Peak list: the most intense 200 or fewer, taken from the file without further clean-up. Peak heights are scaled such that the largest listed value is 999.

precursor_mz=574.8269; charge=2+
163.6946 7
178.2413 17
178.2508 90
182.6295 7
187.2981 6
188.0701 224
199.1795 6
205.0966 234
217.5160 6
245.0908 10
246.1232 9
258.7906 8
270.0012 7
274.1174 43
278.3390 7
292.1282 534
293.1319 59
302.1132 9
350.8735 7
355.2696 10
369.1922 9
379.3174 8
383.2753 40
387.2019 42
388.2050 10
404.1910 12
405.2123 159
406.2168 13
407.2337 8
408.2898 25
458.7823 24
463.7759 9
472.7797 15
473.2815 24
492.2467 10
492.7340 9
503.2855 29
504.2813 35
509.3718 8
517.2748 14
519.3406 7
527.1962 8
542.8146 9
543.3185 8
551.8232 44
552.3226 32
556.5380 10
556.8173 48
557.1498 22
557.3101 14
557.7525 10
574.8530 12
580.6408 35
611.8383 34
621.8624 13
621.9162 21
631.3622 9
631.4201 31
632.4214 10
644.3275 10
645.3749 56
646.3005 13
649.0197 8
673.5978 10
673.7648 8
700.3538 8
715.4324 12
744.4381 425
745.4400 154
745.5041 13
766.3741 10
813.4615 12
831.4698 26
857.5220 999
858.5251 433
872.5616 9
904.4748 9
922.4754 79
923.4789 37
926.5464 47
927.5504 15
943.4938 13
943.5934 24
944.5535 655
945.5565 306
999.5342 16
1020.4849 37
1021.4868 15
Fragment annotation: y1 +W (205.0966), y2 +S (292.1282), y3 +L (405.2123), y4 +V (504.2813), y6 +DF (766.3741), y7 +R (922.4754), b3 +IIR (383.2753), b5 +DF (645.3749), b6 +V (744.4381), b7 +L (857.5220), b8 +S (944.5535), b8²⁺ (472.7797), y2-H2O (274.1174), y3-H2O (387.2019), b8-H2O (926.5464), b8-H2O²⁺ (463.7759), a2 (199.1795), y2 M+1 (293.1319), y3-H2O M+1 (388.2050), y3 M+1 (406.2168), b6 M+1 (745.4400), b7 M+1 (858.5251), y7 M+1 (923.4789), b8-H2O M+1 (927.5504), b8 M+1 (945.5565)
Assignment: IIRDFVLSW (0.99)
Modifications: none; Molecular formula: C56H85N13O13; Theoretical neutral mass: 1147.6390 Da; Mass error: +0.2 ppm; Cleavages seen: 6 of 8; Protein: Sorting nexin-19 (SNX19, Q92543); Neutral mass: 1147.639 Da; Order not shown by the fragments: D4-F5

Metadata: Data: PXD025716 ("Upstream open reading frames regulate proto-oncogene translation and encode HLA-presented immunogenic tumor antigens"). This one is from Homo sapiens. Recorded for this sample: material: CD34-enriched hematopoietic progenitor cells from mobilized blood; clinical group: benign (no hematological malignancy); extract: HLA class I peptides (W6/32 immunoaffinity); method: nano-LC-MS/MS, Orbitrap Fusion Lumos, CID, positive. Digestion protocol: none (no protease). Fragmentation was done with CID.